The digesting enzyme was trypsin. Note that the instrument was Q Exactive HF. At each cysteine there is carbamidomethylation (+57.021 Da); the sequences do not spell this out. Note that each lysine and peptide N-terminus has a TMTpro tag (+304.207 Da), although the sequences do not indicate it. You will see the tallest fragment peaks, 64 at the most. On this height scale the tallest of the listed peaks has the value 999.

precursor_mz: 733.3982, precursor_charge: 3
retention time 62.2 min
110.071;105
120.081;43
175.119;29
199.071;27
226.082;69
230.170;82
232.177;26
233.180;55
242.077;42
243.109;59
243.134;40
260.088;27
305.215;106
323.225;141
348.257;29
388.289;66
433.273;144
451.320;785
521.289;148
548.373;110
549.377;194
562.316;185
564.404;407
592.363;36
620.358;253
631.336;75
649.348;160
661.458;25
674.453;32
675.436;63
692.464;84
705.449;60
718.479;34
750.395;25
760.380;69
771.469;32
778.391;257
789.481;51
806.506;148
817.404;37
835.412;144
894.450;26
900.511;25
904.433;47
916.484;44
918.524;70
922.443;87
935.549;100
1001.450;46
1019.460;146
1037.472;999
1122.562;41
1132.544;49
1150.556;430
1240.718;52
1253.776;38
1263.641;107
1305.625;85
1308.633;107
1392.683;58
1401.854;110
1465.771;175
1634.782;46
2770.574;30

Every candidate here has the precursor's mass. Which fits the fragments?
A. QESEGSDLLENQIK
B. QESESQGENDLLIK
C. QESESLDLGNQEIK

A, QESEGSDLLENQIK. The counts of b and y ions that match are 16 for A, 7 for B and 9 for C.

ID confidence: 99%
Fragment ions:
ion	m/z
y1	451.320
y2	564.404
y3	692.464
y4	806.506
y5	935.549
b1	433.273
b2	562.316
b3	649.348
b4	778.391
b5	835.412
b6	922.443
b7	1037.472
b8	1150.556
b9	1263.641
b10	1392.683
b12	1634.782
y3-H2O	674.453
y3-NH3	675.436
y4-NH3	789.481
y5-NH3	918.524
b3-H2O	631.336
b4-H2O	760.380
b5-H2O	817.404
b6-H2O	904.433
b7-H2O	1019.460
b8-H2O	1132.544
a4	750.395
a6	894.450
a8	1122.562
int(GSD-H2O)	242.077
int(NQ)	243.109
int(LE)	243.134
int(GSD)	260.088
whole tag	305.215